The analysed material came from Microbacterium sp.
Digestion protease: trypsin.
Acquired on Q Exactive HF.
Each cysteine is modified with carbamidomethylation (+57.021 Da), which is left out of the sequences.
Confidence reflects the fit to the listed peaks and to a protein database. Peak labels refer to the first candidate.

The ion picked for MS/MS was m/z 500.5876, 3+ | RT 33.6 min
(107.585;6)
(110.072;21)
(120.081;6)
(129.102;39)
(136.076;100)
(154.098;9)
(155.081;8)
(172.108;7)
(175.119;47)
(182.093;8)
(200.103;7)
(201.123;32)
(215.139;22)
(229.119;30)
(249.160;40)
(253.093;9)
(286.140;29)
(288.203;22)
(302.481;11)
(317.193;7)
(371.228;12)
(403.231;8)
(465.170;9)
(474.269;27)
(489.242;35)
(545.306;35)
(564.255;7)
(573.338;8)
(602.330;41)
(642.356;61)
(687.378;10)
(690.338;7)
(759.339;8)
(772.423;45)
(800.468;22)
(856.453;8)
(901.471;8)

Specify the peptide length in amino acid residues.
The peptide has 13 residues.

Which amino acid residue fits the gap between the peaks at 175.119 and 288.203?
It works out to 113.084, which fits leucine or isoleucine (L/I) (residue mass 113.084).

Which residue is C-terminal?
R, arginine.

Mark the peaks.
y1+ +R 175.12
y2+ +I 288.20
y5+ +GAE 545.31
y6+ +P 642.36
y8+ +DV 856.45
b6+ 759.34
a2+ 249.16
PG internal 155.08
HD internal 253.09
immonium H 110.07
immonium Y 136.08

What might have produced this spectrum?
YLETHDVPGAEIR
Assignment confidence: 98%

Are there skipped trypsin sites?
Count: 0.